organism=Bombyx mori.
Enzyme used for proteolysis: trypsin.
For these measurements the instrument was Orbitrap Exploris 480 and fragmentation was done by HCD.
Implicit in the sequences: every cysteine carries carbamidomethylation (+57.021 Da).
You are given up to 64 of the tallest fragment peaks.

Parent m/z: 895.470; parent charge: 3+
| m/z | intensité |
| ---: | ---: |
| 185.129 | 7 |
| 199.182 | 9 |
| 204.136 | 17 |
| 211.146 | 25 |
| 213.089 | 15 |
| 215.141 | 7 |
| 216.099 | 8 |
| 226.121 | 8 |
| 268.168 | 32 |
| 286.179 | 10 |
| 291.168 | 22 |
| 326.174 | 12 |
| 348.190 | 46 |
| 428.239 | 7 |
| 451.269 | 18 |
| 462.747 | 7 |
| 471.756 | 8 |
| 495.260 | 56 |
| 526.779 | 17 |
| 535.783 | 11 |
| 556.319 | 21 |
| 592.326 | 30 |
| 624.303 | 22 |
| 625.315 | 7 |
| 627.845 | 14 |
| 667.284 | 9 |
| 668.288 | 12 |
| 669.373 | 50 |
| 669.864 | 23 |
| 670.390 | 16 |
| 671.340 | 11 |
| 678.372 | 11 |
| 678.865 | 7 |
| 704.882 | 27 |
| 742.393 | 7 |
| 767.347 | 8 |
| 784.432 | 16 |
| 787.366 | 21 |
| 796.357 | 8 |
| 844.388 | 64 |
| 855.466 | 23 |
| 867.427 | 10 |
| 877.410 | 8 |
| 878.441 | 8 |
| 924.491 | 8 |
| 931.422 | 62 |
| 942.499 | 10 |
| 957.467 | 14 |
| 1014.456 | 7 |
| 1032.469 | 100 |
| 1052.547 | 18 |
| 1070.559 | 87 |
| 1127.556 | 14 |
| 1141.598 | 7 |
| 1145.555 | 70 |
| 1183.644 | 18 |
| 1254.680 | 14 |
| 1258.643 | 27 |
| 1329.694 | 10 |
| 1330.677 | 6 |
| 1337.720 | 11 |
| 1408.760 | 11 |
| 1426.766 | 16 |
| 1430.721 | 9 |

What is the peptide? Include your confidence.
LPPTFLDASQLATAILTSGYEFGSGK
Estimated confidence: high, 95%

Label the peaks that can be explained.
internal-LA at 185.129, y2 at 204.136, b2 at 211.146, internal-LT at 215.141, internal-SQ at 216.099, internal-LAT-H2O at 268.168, internal-LAT at 286.179, y3 at 291.168, y4 at 348.190, y5 at 495.260, b5 at 556.319, y6 at 624.303, internal-PPTFLD at 671.340, b7 at 784.432, y7 at 787.366, y8 at 844.388, b8 at 855.466, b9-H2O at 924.491, y9 at 931.422, b9 at 942.499, y10-H2O at 1014.456, y10 at 1032.469, b10-H2O at 1052.547, b10 at 1070.559, y11 at 1145.555, b11 at 1183.644, b12 at 1254.680, y12 at 1258.643, b13-H2O at 1337.720, b14-H2O at 1408.760, b14 at 1426.766, y14 at 1430.721

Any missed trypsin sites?
None present.

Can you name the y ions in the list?
y2, y3, y4, y5, y6, y7, y8, y9, y10, y11, y12 and y14.

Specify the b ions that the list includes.
b2, b5, b7, b8, b9, b10, b11, b12 and b14.

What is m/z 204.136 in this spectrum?
At m/z 204.136: y2, corresponding to the last 2 residues (GK), charge 1+.